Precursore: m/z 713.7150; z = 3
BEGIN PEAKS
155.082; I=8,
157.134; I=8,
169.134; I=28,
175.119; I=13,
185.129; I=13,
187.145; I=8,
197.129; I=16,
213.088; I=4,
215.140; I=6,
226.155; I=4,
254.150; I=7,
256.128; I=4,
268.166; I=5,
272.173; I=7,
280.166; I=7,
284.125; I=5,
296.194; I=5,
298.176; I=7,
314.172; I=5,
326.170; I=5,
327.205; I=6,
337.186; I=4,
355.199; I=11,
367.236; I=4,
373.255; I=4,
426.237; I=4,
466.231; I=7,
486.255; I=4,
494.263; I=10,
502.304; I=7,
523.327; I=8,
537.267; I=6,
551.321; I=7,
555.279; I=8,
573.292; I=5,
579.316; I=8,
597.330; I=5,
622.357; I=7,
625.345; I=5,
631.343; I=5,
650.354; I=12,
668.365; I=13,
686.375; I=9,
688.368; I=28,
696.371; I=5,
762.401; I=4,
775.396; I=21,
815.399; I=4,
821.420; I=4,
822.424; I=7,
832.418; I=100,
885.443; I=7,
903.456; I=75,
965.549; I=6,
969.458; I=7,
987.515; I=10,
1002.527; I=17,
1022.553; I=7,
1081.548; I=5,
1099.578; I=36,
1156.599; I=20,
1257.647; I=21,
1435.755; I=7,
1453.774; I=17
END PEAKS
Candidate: LAETASLPVTGPVAGSGEEVVR, probability 99%
PTMs: none
Elemental formula: C92H155N25O33
Monoisotopic mass: 2138.1219 Da
Mass error: +0.6 ppm
Explained intensity: 76%
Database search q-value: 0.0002
Species: Streptomyces rimosus
Order taken from the database: L1-A2, T4-A5, P8-V9
Identified fragments: y1 at 175.12, y3 at 373.26, y4 at 502.30, y5 at 631.34, y6 at 688.37, y7 at 775.40, y8 at 832.42, y9 at 903.46, y10 at 1002.53, y11 at 1099.58, y12 at 1156.60, y13 at 1257.65, y15 at 1453.77, b2 at 185.13, b3 at 314.17, b5 at 486.26, b6 at 573.29, b7 at 686.38, y8-17 at 815.40, y9-18 at 885.44, y15-18 at 1435.76, b6-18 at 555.28, b7-18 at 668.37, b11-18 at 1022.55, a2 at 157.13, int. GP at 155.08, int. PV-28 at 169.13, int. PV at 197.13, int. GPV at 254.15, int. TGP at 256.13, int. PVA at 268.17, int. SLP-18 at 280.17, int. SLP at 298.18, int. PVTG at 355.20, int. PVTGPV at 551.32

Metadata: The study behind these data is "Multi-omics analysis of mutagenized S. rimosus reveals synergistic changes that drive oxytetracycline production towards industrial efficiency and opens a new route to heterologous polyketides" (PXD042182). The origin of the sample is Streptomyces rimosus subsp. rimosus. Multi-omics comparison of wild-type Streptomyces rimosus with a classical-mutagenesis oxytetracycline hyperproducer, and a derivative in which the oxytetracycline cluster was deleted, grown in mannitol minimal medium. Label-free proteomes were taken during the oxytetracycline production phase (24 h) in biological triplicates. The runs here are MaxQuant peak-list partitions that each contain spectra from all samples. Recorded for this sample: material: cells. Digestion protease: trypsin. Tandem mass spectra were obtained on Q Exactive HF. Note that fragments of known charge are reported as if singly charged.